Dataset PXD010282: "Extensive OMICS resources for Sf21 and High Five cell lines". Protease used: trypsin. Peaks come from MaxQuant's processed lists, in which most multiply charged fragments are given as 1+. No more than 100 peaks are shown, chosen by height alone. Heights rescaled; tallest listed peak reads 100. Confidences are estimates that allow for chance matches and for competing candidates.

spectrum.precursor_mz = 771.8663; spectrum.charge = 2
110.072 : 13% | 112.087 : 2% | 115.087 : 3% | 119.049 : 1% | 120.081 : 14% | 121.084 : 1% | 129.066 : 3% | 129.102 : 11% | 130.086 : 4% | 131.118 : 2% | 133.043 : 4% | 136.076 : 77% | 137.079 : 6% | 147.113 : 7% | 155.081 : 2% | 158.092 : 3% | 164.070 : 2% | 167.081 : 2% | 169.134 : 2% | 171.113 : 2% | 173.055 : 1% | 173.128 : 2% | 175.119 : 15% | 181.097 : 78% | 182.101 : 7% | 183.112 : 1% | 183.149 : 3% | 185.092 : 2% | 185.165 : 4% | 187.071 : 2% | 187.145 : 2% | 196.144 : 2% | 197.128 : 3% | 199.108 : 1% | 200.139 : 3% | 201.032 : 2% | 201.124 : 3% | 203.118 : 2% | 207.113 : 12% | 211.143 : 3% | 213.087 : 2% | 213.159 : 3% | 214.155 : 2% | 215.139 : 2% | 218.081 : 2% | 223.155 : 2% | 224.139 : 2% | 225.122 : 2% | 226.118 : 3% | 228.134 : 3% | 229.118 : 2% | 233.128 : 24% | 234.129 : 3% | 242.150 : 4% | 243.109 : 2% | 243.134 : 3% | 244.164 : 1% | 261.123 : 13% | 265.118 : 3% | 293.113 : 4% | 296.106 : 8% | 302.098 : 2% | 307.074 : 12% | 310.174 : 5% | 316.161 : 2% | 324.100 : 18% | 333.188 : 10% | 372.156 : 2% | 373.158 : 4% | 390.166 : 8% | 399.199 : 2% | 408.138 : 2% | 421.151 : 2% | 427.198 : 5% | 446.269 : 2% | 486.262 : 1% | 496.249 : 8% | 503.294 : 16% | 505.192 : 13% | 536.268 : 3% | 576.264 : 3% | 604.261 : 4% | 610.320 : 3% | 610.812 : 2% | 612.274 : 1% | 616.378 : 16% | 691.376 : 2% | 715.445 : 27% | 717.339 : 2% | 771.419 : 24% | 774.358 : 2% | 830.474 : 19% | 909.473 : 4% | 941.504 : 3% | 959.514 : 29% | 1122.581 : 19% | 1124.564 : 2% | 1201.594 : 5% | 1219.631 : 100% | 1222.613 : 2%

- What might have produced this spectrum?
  {"YC(cam)PYEDVLGIGTR": "very high, 99%"}

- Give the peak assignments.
  175.12: y1
333.19: y3
446.27: y4
503.29: y5
616.38: y6
715.45: y7
830.47: y8
959.51: y9
1122.58: y10
1219.63: y11
610.32: y11^2+
324.10: b2
421.15: b3
158.09: y1-NH3
316.16: y3-NH3
486.26: y5-NH3
941.50: y9-H2O
296.11: a2
171.11: int(LG)
185.17: int(VL-CO)
213.16: int(VL)
228.13: int(GIG)
233.13: int(PY-CO)
261.12: int(PY)
265.12: int(YE-CO)
293.11: int(YE)
372.16: int(PYE-H2O)
390.17: int(PYE)
408.14: int(YED)
505.19: int(PYED)
604.26: int(PYEDV)
112.09: Imm-R-NH3
133.04: Imm-C(cam)
136.08: Imm-Y
137.08: Imm-Y iso1
234.13: int(PY-CO) iso1

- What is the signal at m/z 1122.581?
  The peak at m/z 1122.581 is the ion y10, which here means the last 10 residues (YEDVLGIGTR), charge 1+.

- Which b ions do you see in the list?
  b2 and b3.

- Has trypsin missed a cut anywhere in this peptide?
  No, none.